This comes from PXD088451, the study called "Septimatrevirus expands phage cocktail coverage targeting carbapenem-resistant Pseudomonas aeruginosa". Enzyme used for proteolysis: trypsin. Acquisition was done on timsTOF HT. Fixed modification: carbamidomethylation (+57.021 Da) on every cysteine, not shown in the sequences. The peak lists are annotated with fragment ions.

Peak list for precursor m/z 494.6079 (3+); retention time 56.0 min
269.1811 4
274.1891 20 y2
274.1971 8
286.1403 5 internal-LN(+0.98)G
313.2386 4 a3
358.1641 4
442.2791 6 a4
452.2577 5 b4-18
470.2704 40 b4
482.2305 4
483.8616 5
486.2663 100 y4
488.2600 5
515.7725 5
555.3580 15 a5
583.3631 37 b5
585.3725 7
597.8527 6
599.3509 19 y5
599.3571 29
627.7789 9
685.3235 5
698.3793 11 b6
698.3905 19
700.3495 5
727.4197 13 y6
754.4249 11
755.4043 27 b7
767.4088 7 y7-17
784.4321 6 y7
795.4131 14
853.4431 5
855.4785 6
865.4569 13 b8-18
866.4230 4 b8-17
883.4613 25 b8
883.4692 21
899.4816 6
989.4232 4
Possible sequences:
1. RLAELN(+0.98)GQLPDVR - 0.99
Modified residues: deamidation on N6; Calculated mass: 1480.7998 Da; Precursor mass error: +1.4 ppm; Matched intensity: 66%; Backbone bonds with an ion: 7 of 12; Residues the ladder does not order: R1-E4, P10-D11, V12-R13